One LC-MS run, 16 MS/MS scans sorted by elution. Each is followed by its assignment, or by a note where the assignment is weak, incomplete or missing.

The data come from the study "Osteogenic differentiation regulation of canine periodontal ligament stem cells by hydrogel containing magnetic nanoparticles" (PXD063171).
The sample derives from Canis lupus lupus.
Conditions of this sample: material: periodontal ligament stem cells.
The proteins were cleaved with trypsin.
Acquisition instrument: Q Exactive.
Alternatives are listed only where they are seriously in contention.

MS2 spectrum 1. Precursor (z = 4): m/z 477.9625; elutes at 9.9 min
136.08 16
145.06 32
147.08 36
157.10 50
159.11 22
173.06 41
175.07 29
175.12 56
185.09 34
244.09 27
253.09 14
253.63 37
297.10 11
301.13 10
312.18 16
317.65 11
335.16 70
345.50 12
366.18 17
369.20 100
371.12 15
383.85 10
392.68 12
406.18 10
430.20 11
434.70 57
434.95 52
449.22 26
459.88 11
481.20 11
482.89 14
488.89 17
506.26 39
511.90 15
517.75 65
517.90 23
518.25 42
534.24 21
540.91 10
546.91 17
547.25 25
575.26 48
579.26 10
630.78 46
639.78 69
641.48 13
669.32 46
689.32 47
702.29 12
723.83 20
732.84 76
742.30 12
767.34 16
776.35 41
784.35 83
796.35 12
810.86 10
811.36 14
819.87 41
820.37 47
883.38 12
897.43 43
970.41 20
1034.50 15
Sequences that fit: {"GDPSSSVEDHIDYHGHR with an M+1 precursor": 0.99}
Intensity explained: 85%; Order taken from the database: G1-D2
Labelled peaks: 175.12 y1, 312.18 y2, 369.20 y3, 506.26 y4, 253.63 y4++, 669.32 y5, 335.16 y5++, 784.35 y6, 392.68 y6++, 897.43 y7, 449.22 y7++, 1034.50 y8, 517.75 y8++, 345.50 y8+++, 575.26 y9++, 383.85 y9+++, 639.78 y10++, 689.32 y11++, 459.88 y11+++, 732.84 y12++, 488.89 y12+++, 776.35 y13++, 517.90 y13+++, 819.87 y14++, 546.91 y14+++, 579.26 y15+++, 434.70 y15++++, 173.06 b2, 630.78 y10-H2O++, 723.83 y12-H2O++, 767.34 y13-H2O++, 810.86 y14-H2O++, 811.36 y14-NH3++, 145.06 a2, 147.08 int SS-CO, 157.10 int PS-CO, 175.07 int SS, 185.09 int PS, 253.09 int DH, 301.13 int YH, 366.18 int DHI, 481.20 int VEDH, 136.08 imm Y, 434.95 y15++++ isotope, 547.25 y14+++ isotope, 820.37 y14++ isotope

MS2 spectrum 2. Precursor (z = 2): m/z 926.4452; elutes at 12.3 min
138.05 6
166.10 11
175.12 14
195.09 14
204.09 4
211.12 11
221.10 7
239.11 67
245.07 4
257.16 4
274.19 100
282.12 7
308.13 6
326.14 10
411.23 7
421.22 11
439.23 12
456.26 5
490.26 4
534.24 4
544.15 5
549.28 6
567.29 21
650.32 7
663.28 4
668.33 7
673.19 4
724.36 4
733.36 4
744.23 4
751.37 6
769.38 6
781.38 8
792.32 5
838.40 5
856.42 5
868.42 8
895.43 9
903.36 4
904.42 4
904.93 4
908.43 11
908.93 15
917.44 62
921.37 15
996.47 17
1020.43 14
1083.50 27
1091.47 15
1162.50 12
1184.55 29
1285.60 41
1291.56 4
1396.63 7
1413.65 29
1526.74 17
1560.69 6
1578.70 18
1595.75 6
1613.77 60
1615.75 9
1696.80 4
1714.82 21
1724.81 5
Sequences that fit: {"HASLQTTSTGSGSFTDVR": 0.40}
Labelled peaks: 175.12 y1, 274.19 y2, 490.26 y4, 724.36 y6, 781.38 y7, 868.42 y8, 1714.82 y17, 1578.70 b16, 257.16 y2-NH3, 1696.80 y17-H2O, 1560.69 b16-H2O, 917.44 precursor-H2O++

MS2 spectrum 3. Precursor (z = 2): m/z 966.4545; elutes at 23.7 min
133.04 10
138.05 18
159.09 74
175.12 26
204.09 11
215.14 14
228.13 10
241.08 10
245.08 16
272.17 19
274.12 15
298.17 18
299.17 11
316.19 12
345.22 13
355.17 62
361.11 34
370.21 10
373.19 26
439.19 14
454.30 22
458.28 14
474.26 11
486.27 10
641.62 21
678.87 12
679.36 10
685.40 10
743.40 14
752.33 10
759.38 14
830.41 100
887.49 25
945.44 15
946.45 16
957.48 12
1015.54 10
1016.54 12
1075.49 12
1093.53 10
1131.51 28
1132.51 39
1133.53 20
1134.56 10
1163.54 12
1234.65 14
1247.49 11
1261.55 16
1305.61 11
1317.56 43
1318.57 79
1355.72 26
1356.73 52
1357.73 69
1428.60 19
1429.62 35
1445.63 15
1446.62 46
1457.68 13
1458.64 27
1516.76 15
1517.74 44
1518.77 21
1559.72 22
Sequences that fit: {"VSWIQGEGEDPC(cam)VEAVR with an M+1 precursor": 0.99}
Intensity explained: 44%; Order taken from the database: V1-W3, G6-E7, G8-E9, P11-V13, A15-V16
Labelled peaks: 175.12 y1, 345.22 y3, 474.26 y4, 830.41 y7, 945.44 y8, 1131.51 y10, 1317.56 y12, 1445.63 y13, 373.19 b3, 486.27 b4, 1428.60 y13-NH3, 355.17 b3-H2O, 458.28 a4, 133.04 imm C(cam), 159.09 imm W, 946.45 y8 isotope, 1132.51 y10 isotope, 1318.57 y12 isotope, 1446.62 y13 isotope

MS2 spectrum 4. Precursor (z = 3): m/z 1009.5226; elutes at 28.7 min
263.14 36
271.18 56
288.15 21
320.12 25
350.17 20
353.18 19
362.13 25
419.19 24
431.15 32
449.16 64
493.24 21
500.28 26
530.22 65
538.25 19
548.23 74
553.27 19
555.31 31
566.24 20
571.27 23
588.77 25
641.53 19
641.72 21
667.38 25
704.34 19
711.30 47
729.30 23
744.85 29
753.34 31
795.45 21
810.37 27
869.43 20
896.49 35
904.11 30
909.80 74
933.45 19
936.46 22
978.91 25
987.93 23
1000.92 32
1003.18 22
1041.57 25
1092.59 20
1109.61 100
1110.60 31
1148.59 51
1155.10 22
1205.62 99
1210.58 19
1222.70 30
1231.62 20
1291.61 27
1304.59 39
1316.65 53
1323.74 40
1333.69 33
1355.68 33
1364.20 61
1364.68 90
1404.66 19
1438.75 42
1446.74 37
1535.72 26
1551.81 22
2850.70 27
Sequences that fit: {"GAGIPGHQGQVTQQDLDTIVNTQHEILR with an M+1 precursor": 0.90}
Intensity explained: 21%; Protein match: Lectin, mannose binding 1 (LMAN1, A0A8C0MS49); Position in protein: 382-409; Order taken from the database: G1-I4, P5-Q13, Q14-D17, V20-N21, Q23-R28
Labelled peaks: 795.45 y6, 896.49 y7, 1109.61 y9, 555.31 y9++, 1222.70 y10, 1323.74 y11, 1364.20 y24++, 1231.62 b13, 271.18 y2-NH3, 1092.59 y9-NH3, 1355.68 y24-NH3++, 1003.18 precursor-H2O+++

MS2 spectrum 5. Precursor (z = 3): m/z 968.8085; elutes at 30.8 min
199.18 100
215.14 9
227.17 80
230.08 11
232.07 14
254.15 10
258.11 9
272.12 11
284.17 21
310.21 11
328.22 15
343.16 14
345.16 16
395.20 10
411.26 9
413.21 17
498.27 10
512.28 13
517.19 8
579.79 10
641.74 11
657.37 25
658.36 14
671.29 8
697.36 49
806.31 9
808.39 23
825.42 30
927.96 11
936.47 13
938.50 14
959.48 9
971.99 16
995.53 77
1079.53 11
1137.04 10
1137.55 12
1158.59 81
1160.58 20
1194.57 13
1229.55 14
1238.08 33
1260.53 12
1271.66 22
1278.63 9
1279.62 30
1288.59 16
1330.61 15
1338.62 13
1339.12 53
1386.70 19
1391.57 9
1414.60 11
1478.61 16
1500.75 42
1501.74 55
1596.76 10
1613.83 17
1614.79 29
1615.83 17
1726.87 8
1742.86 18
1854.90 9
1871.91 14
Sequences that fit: {"ILTTSDDTNAQ(deam)EINDIYGLQGQVEHK with an M+1 precursor": 0.45, "ILTTSDDTN(deam)AQEINDIYGLQGQVEHK with an M+1 precursor": 0.25, "ILTTSDDTNAQEIN(deam)DIYGLQGQVEHK with an M+1 precursor": 0.20}
Protein match: Lipid droplet-associated hydrolase (LDAH, A0A8C0NKP9); Position in protein: 148-173
Labelled peaks (top candidate): 284.17 y2, 413.21 y3, 512.28 y4, 697.36 y6, 825.42 y7, 938.50 y8, 995.53 y9, 498.27 y9++, 1158.59 y10, 579.79 y10++, 1271.66 y11, 1386.70 y12, 1500.75 y13, 1613.83 y14, 1742.86 y15, 1871.91 y16, 936.47 y16++, 971.99 y17++, 1079.53 y19++, 1137.04 y20++, 1194.57 y21++, 1238.08 y22++, 1288.59 y23++, 1339.12 y24++, 227.17 b2, 328.22 b3, 395.20 y3-H2O, 808.39 y7-NH3, 1854.90 y16-NH3, 927.96 y16-NH3++, 1229.55 y22-NH3++, 1330.61 y24-NH3++, 310.21 b3-H2O, 411.26 b4-H2O, 199.18 a2, 215.14 int LT, 230.08 int ND, 343.16 int IND

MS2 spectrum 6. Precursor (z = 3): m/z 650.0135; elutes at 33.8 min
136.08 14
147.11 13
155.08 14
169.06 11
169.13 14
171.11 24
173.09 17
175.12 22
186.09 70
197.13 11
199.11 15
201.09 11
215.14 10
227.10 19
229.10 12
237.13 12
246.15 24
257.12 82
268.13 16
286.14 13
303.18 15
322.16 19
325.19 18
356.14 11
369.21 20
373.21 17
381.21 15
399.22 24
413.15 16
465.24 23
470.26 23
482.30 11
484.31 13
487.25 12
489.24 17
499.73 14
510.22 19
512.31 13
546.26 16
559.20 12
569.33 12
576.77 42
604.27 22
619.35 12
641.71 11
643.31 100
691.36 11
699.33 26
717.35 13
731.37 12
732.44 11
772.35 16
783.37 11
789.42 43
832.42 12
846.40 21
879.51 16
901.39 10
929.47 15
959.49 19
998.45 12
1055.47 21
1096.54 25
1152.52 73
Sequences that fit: {"VAIPTSILPGPEEPGGEQR with an M+1 precursor": 0.99}
Intensity explained: 40%; Protein match: Nestin (NES, A0A8P0SL16); Position in protein: 495-513; Order taken from the database: V1-A2, P4-T5, G16-E17
Labelled peaks: 175.12 y1, 303.18 y2, 489.24 y4, 546.26 y5, 643.31 y6, 322.16 y6++, 772.35 y7, 901.39 y8, 998.45 y9, 499.73 y9++, 1055.47 y10, 1152.52 y11, 576.77 y11++, 832.42 y16++, 171.11 b2, 482.30 b5, 569.33 b6, 268.13 int PTS-H2O, 286.14 int PTS, 356.14 int PEE, 399.22 int IPTS, 510.22 int PGPEE, 512.31 int PTSIL

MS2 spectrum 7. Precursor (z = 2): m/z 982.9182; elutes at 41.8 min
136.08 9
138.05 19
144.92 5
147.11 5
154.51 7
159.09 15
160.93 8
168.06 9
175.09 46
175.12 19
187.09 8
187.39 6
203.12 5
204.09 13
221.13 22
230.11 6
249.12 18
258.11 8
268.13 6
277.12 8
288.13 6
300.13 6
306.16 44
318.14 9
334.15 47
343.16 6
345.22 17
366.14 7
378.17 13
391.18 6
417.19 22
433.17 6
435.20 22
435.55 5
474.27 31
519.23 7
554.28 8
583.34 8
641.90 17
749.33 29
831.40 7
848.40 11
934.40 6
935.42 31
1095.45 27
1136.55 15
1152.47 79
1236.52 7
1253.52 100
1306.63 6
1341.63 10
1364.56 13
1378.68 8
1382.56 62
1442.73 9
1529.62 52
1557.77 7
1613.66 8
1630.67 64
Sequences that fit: {"FWTFETGC(cam)SVC(cam)DEGLR with an M+1 precursor": 0.99}
Intensity explained: 70%; Order taken from the database: F1-W2, C11-D12, G14-L15
Labelled peaks: 175.12 y1, 345.22 y3, 474.27 y4, 749.33 y6, 848.40 y7, 935.42 y8, 1095.45 y9, 1152.47 y10, 1253.52 y11, 1382.56 y12, 1529.62 y13, 1630.67 y14, 334.15 b2, 435.20 b3, 1364.56 y12-H2O, 1613.66 y14-NH3, 417.19 b3-H2O, 306.16 a2, 221.13 int TF-CO, 249.12 int TF, 277.12 int FE, 288.13 int WT, 378.17 int TFE, 159.09 imm W

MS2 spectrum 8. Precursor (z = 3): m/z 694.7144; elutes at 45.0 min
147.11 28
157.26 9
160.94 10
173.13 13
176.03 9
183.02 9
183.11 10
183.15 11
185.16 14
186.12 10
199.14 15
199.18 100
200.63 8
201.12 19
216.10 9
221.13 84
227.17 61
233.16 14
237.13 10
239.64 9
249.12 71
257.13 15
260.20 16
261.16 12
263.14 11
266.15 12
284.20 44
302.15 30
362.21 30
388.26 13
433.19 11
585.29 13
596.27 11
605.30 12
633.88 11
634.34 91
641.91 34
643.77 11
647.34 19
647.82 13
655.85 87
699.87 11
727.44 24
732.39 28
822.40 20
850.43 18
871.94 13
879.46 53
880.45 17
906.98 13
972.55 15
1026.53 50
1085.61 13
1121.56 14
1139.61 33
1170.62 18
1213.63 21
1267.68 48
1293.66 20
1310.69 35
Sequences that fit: {"LILGLMMPPAHYDAK(carb)QLK": 0.35}
Labelled peaks: 147.11 y1, 260.20 y2, 388.26 y3, 1213.63 y10, 1310.69 y11, 655.85 y11++, 871.94 y15++, 227.17 b2, 1293.66 y11-NH3, 647.34 y11-NH3++, 199.18 a2, 266.15 int PPA, 284.20 int ILG, 302.15 int GLM, 433.19 int GLMM

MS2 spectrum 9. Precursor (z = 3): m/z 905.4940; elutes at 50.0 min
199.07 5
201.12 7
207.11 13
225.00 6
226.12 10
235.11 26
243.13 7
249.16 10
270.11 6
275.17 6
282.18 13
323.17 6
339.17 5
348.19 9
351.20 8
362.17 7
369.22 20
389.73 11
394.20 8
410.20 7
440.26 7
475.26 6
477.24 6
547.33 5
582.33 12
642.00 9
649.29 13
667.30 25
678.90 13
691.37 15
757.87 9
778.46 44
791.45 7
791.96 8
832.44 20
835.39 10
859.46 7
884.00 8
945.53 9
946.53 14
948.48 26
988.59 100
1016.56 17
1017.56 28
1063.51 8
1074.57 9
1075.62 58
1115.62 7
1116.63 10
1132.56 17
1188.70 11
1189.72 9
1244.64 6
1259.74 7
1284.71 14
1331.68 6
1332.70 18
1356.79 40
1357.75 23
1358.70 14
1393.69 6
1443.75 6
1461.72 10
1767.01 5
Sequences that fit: {"GASEGPPAPALPSPGAPALSPLPVAAAPPR with an M+1 precursor": 0.90}
Intensity explained: 55%; Order taken from the database: G1-A8, P9-A10, P12-S13, P14-A16, P21-L22, P23-V24, P28-R30
Labelled peaks: 369.22 y3, 440.26 y4, 582.33 y6, 778.46 y8, 389.73 y8++, 988.59 y10, 1075.62 y11, 1188.70 y12, 1259.74 y13, 1356.79 y14, 678.90 y14++, 791.45 y17++, 667.30 b8, 835.39 b10, 948.48 b11, 1132.56 b13, 1284.71 y28-NH3++, 649.29 b8-H2O, 201.12 int LS, 226.12 int PGA, 282.18 int PAL, 323.17 int GPPA, 339.17 int PSPG, 394.20 int PGAPA, 410.20 int PSPGA

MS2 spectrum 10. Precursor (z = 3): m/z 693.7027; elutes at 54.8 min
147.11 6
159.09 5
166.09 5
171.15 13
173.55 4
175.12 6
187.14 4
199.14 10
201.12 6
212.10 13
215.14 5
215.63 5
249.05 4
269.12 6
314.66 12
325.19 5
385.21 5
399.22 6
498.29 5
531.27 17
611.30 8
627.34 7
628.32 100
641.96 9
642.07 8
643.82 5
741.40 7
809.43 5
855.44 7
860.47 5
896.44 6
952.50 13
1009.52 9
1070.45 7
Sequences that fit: {"VVEGILDTLEGPNIPPMQR with an M+1 precursor": 0.99}
Intensity explained: 76%; Protein match: Protein YIPF3 (YIPF3, A0A8C0N2S9); Position in protein: 296-314; Order taken from the database: E3-G4, L6-E10, P16-Q18
Labelled peaks: 175.12 y1, 531.27 y4, 628.32 y5, 314.66 y5++, 741.40 y6, 855.44 y7, 952.50 y8, 1009.52 y9, 199.14 b2, 385.21 b4, 498.29 b5, 611.30 y5-NH3, 809.43 b8-H2O, 171.15 a2, 187.14 int TL-CO, 212.10 int PN, 215.14 int TL, 269.12 int GPN, 325.19 int PNI, 399.22 int VEGI

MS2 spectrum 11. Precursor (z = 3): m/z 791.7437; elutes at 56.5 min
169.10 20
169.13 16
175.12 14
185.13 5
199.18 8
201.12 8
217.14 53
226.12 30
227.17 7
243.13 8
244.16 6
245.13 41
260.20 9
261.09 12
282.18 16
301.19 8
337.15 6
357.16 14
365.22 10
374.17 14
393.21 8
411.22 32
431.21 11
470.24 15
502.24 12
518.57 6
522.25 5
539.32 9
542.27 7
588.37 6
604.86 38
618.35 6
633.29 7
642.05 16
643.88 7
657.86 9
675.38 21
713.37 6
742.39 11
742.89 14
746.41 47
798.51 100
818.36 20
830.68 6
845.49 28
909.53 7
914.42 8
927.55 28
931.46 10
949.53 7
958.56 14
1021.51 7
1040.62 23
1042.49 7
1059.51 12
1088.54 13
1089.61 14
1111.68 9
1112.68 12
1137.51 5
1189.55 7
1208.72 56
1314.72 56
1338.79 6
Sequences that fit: {"C(cam)K(carb)VAMANIQPQMLVAGATSIAR": 0.80, "(carb)-C(cam)KVAMANIQPQMLVAGATSIAR": 0.10}
Localization is not certain.
Protein match: Vinculin (VCL, A0A8C0REK5); Position in protein: 737-758
Labelled peaks (top candidate): 175.12 y1, 618.35 y6, 675.38 y7, 746.41 y8, 845.49 y9, 958.56 y10, 1089.61 y11, 1314.72 y13, 657.86 y13++, 431.21 b3, 502.24 b4, 633.29 b5, 818.36 b7, 931.46 b8, 1059.51 b9, 713.37 y14-NH3++, 914.42 b8-NH3, 1042.49 b9-NH3, 357.16 int PQM, 470.24 int PQML

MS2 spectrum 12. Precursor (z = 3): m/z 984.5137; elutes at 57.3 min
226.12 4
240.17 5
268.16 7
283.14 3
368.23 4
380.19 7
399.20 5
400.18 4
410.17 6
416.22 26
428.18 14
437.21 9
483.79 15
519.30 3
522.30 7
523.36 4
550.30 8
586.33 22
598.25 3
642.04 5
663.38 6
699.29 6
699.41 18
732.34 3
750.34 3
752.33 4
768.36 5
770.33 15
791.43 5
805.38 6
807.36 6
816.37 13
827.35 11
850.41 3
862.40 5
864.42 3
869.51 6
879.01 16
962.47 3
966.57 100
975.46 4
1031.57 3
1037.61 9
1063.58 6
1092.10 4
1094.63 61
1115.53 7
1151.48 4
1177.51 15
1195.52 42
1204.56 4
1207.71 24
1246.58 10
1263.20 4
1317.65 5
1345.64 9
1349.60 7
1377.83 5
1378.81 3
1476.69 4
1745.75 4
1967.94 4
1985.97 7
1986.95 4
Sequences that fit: {"GPSGEP(ox)GTAGPP(ox)GTPGPQGLLGAPGILGLPGSR": 0.70}
Labelled peaks: 416.22 y4, 586.33 y6, 699.41 y7, 869.51 y9, 966.57 y10, 483.79 y10++, 1037.61 y11, 519.30 y11++, 1094.63 y12, 1207.71 y13, 1377.83 y15, 879.01 y19++, 428.18 b5, 598.25 b7, 699.29 b8, 770.33 b9, 827.35 b10, 1195.52 b14, 1349.60 b16, 1985.97 b23, 399.20 y4-NH3, 410.17 b5-H2O, 752.33 b9-H2O, 1177.51 b14-H2O, 1967.94 b23-H2O, 400.18 a5, 226.12 int PQ, 268.16 int PGI, 283.14 int GPQ, 380.19 int PGPQ, 437.21 int PGPQG, 550.30 int PGPQGL

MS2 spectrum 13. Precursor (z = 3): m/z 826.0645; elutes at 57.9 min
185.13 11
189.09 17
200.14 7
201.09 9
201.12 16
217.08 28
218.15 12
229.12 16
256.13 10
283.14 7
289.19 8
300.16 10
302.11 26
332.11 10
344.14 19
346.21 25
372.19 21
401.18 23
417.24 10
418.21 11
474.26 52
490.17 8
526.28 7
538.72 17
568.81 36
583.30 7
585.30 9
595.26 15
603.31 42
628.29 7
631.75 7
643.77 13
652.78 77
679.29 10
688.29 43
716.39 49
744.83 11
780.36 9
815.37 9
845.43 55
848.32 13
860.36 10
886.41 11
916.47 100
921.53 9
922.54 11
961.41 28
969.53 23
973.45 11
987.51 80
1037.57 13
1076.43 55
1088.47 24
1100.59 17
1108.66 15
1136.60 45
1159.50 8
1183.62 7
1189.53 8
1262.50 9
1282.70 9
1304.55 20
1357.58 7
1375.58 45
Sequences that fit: {"SEDSAKDDIDLDALAAEIEGAGAAK with an M+1 precursor": 0.99}
Intensity explained: 72%; Order taken from the database: S1-E2, S4-A5, K6-D8, A24-K25
Labelled peaks: 218.15 y2, 289.19 y3, 346.21 y4, 417.24 y5, 474.26 y6, 603.31 y7, 716.39 y8, 845.43 y9, 916.47 y10, 987.51 y11, 1100.59 y12, 217.08 b2, 332.11 b3, 490.17 b5, 848.32 b8, 961.41 b9, 1076.43 b10, 538.72 b10++, 1189.53 b11, 595.26 b11++, 1304.55 b12, 652.78 b12++, 1375.58 b13, 688.29 b13++, 744.83 b14++, 780.36 b15++, 200.14 y2-H2O, 201.12 y2-NH3, 585.30 y7-H2O, 643.77 b12-H2O++, 1357.58 b13-H2O, 679.29 b13-H2O++, 189.09 a2, 185.13 int AL, 201.09 int AE, 229.12 int DI, 300.16 int LDA, 344.14 int DDI

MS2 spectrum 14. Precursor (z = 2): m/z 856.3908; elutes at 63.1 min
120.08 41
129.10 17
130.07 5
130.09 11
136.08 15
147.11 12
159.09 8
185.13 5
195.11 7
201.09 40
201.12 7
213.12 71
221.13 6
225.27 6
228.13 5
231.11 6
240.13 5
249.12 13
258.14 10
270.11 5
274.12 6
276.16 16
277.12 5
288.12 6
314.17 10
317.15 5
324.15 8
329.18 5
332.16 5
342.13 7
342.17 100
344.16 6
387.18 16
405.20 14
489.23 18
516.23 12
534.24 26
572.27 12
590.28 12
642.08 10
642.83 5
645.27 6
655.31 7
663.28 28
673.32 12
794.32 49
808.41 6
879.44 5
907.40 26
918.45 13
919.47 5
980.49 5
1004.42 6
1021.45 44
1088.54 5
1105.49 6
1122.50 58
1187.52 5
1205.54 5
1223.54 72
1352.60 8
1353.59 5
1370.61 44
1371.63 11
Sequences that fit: {"(fo)-IAEFTTNLMEEEEK": 0.85}
Intensity explained: 85%; Protein match: Myosin-9 (MYH9, Q258K2); Position in protein: 1001-1014; Order taken from the database: I1-A2
Labelled peaks: 147.11 y1, 276.16 y2, 405.20 y3, 534.24 y4, 663.28 y5, 794.32 y6, 907.40 y7, 1021.45 y8, 1122.50 y9, 1223.54 y10, 1370.61 y11, 213.12 b2, 342.17 b3, 489.23 b4, 590.28 b5, 918.45 b8, 129.10 y1-H2O, 130.09 y1-NH3, 258.14 y2-H2O, 387.18 y3-H2O, 516.23 y4-H2O, 645.27 y5-H2O, 1004.42 y8-NH3, 1205.54 y10-H2O, 1352.60 y11-H2O, 1353.59 y11-NH3, 195.11 b2-H2O, 324.15 b3-H2O, 572.27 b5-H2O, 673.32 b6-H2O, 185.13 a2, 314.17 a3, 201.09 int AE, 221.13 int FT-CO, 228.13 int NL, 231.11 int FT-H2O, 249.12 int FT, 277.12 int EF, 317.15 int TTN, 329.18 int TNL, 120.08 imm F

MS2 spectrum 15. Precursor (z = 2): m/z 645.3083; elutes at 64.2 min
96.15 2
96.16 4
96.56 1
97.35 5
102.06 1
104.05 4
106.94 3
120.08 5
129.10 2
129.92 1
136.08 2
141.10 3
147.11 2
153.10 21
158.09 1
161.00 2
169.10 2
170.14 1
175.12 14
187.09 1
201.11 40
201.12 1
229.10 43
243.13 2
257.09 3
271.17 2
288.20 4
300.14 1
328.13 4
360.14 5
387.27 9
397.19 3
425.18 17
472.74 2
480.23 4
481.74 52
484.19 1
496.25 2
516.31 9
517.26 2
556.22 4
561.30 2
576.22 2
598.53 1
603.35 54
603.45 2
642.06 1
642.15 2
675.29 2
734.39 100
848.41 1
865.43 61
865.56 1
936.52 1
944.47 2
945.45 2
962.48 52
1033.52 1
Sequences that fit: {"C(pyrocam)LAPMMSEVLR": 0.75}
Labelled peaks: 175.12 y1, 288.20 y2, 387.27 y3, 516.31 y4, 603.35 y5, 734.39 y6, 865.43 y7, 962.48 y8, 481.74 y8++, 1033.52 y9, 517.26 y9++, 257.09 b2, 328.13 b3, 425.18 b4, 556.22 b5, 158.09 y1-NH3, 271.17 y2-NH3, 848.41 y7-NH3, 944.47 y8-H2O, 945.45 y8-NH3, 472.74 y8-H2O++, 229.10 a2, 300.14 a3, 397.19 a4, 141.10 int AP-CO, 169.10 int AP, 360.14 int PMM, 576.22 int PMMSE, 675.29 int PMMSEV, 102.06 imm E, 104.05 imm M

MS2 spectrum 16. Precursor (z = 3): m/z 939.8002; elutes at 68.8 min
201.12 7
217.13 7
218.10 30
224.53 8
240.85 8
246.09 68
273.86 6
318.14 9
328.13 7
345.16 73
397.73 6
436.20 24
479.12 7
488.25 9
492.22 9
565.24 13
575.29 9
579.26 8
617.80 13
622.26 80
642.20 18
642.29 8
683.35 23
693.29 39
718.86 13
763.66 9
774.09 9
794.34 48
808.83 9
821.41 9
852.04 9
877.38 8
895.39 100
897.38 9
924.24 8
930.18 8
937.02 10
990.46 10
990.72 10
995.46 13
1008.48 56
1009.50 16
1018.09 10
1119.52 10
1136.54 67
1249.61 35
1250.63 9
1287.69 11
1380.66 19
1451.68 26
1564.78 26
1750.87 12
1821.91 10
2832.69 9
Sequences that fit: {"NMVFSPYGVASVLAMLQLTTAGETC(cam)R with an M+1 precursor": 0.99}
Intensity explained: 74%; Protein match: Plasminogen activator inhibitor 1 (SERPINE1, A0A8C0SB04); Position in protein: 101-126; Order taken from the database: N1-M2, P6-V9, S11-V12, T24-R26
Labelled peaks: 436.20 y3, 565.24 y4, 622.26 y5, 693.29 y6, 794.34 y7, 895.39 y8, 1008.48 y9, 1136.54 y10, 1249.61 y11, 1380.66 y12, 1451.68 y13, 1564.78 y14, 1750.87 y16, 1821.91 y17, 246.09 b2, 345.16 b3, 492.22 b4, 579.26 b5, 995.46 b9, 877.38 y8-H2O, 990.46 y9-H2O, 1119.52 y10-NH3, 328.13 b3-NH3, 218.10 a2, 318.14 int PYG, 488.25 int PYGVA